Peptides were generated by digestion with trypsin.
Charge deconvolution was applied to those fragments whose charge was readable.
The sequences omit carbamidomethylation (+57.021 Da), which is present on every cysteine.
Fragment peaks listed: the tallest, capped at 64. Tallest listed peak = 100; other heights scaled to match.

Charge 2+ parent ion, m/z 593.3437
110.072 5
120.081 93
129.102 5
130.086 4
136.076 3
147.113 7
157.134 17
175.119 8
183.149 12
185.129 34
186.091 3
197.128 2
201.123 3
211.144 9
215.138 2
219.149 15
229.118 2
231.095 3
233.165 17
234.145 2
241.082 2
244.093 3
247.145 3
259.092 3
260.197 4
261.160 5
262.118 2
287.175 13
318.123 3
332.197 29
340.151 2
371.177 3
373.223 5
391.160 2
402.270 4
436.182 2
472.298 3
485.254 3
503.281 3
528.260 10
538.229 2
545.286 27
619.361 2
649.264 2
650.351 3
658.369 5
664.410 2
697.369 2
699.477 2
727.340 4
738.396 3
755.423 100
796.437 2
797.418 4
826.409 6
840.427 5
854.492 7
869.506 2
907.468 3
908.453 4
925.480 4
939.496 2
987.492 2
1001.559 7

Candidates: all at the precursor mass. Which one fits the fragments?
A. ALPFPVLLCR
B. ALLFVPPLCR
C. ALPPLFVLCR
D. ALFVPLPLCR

Answer: D (ALFVPLPLCR).

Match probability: 0.99
What each peak is:
- 120.081: immonium F
- 157.134: a2
- 175.119: y1
- 183.149: internal PL-CO
- 185.129: b2
- 197.128: internal VP
- 211.144: internal PL
- 219.149: internal FV-CO
- 233.165: internal LF-CO
- 247.145: internal FV
- 261.160: internal LF
- 318.123: y2-NH3
- 332.197: b3
- 371.177: internal PLC
- 528.260: y4-NH3
- 545.286: y4
- 658.369: y5
- 738.396: y6-NH3
- 755.423: y6
- 854.492: y7
- 1001.559: y8